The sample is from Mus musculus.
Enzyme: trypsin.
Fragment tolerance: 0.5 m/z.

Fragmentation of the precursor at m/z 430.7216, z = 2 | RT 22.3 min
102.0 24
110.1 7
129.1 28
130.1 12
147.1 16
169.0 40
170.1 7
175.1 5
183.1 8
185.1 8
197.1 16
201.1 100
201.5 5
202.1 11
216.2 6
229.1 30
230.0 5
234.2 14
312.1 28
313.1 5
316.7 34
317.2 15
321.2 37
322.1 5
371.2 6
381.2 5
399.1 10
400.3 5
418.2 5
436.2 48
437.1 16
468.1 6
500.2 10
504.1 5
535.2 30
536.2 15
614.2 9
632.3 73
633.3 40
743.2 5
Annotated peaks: {"147.1": "y1", "234.2": "y2", "321.2": "y3", "436.2": "y4", "535.2": "y5", "632.3": "y6", "316.7": "y6^2", "381.2": "y7^2", "229.1": "b2", "129.1": "y1-18", "216.2": "y2-18", "418.2": "y4-18", "614.2": "y6-18", "201.1": "a2", "437.1": "y4 iso1", "633.3": "y6 iso1"}
Best hit: VEPVDSSK (confidence 99%)
Chemical formula: C36H61N9O15
Calculated mass: 859.4287 Da
Intensity explained: 65%
Bonds covered: 7 of 7
Residues the ladder does not order: none